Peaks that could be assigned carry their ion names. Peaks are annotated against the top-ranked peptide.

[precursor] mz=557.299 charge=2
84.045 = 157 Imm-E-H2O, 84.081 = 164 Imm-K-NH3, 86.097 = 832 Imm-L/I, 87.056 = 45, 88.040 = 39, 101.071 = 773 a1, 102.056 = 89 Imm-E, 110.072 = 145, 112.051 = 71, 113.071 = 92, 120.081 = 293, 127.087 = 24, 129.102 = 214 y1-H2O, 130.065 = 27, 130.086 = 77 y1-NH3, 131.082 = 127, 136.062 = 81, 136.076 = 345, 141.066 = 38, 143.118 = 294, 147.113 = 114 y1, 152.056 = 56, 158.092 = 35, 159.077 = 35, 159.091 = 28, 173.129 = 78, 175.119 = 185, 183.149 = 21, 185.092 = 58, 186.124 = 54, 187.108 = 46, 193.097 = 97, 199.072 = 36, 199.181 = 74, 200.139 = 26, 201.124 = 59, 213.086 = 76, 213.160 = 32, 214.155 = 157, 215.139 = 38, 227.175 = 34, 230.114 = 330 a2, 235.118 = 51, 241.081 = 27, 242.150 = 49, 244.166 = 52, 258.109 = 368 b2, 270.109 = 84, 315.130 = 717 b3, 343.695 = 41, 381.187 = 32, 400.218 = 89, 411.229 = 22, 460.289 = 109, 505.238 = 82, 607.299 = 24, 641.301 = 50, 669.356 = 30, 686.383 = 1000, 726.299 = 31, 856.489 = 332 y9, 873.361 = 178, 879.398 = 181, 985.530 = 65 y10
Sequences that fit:
* [+57.0215]-AEGQPVGSALK: 35%
* another sequence or form: 65%

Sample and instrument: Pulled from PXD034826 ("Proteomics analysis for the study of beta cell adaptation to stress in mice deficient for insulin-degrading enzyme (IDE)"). Organism: Mus musculus. The sample: strain: NOD; material: pancreatic islets. Enzymatic digestion was performed using trypsin. The mass spectrometer was timsTOF. Charge deconvolution was applied to those fragments whose charge was readable.